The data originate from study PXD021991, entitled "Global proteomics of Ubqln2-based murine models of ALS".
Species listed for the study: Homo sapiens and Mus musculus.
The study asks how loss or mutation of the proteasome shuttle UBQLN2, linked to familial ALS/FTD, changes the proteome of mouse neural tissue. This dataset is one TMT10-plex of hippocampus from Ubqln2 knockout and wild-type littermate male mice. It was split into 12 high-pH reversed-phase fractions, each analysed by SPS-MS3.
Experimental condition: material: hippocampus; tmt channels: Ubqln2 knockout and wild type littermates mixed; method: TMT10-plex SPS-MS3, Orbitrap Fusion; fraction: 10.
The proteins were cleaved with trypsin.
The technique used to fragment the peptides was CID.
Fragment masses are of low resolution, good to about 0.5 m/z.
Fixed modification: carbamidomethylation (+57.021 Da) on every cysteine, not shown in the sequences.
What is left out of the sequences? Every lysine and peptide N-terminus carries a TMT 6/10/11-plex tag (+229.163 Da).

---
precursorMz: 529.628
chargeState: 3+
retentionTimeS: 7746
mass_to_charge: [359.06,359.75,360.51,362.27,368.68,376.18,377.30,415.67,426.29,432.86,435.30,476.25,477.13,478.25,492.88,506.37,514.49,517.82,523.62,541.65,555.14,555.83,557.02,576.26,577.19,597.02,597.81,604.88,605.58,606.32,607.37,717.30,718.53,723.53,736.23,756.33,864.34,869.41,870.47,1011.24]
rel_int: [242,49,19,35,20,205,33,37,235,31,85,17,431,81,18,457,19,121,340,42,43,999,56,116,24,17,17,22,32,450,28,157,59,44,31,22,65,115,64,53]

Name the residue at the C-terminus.
Lysine, K.

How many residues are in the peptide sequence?
9 residues long.

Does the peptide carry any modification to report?
Reportable modification: yes; oxidation on M2.

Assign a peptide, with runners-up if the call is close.
DM(ox)LMQFVTK - fairly high, 85%; else DMLM(ox)QFVTK - very low, 15%
Localization is not certain.

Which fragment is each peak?
y1 376.18; y2 477.13; y3 576.26; y4 723.53; y4^2 362.27; y5^2 426.29; b4 736.23; b4^2 368.68; b5 864.34; b5^2 432.86; b6 1011.24; b6^2 506.37; b7^2 555.83; b8^2 606.32; y1-NH3 359.06; b4-H2O^2 359.75; parent-H2O^3 523.62; y1+i 377.30; y2+i 478.25

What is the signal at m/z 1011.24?
m/z 1011.24 represents b6, namely the first 6 residues (DMLMQF), charge 1+.

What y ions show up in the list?
y1, y2, y3, y4 and y5.

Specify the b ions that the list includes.
b4, b5, b6, b7 and b8.